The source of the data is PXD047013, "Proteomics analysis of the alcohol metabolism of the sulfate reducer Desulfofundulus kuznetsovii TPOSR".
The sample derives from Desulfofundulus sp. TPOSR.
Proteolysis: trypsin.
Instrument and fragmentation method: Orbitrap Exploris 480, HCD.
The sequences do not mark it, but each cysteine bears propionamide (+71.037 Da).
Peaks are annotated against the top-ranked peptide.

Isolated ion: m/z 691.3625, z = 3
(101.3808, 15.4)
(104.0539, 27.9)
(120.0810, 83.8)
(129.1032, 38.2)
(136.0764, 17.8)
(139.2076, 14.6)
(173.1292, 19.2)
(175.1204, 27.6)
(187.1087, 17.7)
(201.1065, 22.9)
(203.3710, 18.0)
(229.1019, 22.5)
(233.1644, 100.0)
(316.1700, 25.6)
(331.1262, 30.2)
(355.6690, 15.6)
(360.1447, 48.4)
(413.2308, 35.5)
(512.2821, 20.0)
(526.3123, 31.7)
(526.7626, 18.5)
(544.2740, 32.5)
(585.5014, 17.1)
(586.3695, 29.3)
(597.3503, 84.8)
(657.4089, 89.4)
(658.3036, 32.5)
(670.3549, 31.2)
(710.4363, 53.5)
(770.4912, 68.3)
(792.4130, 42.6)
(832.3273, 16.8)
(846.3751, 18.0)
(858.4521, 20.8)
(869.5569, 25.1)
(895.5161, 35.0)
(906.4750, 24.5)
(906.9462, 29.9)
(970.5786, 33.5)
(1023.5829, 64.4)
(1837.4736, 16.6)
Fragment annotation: 175.1204 y1 +R | 413.2308 y3 +TH | 526.3123 y4 +I | 597.3503 y5 +A | 710.4363 y6 +I | 895.5161 y8 +GQ | 1023.5829 y10 +GA | 670.3549 y13++ +ANM | 792.4130 y15++ +MI | 906.4750 y17++ +PM | 233.1644 a2 | 201.1065 internal PM-CO | 229.1019 internal PM | 316.1700 internal MIA | 360.1447 internal PMM | 104.0539 imm. M | 120.0810 imm. F
Call: FIPMMIANMGAGQIAITHR
Posterior probability: 0.99
Precursor error: +6.1 ppm
Backbone bonds with an ion: 10 of 18
From protein: 3-oxoacyl-[acyl-carrier-protein] synthase 2 (SAMN02745219_01232, A0A1M6EKQ5)
Position in protein: 133-151
Measured neutral mass: 2071.066 Da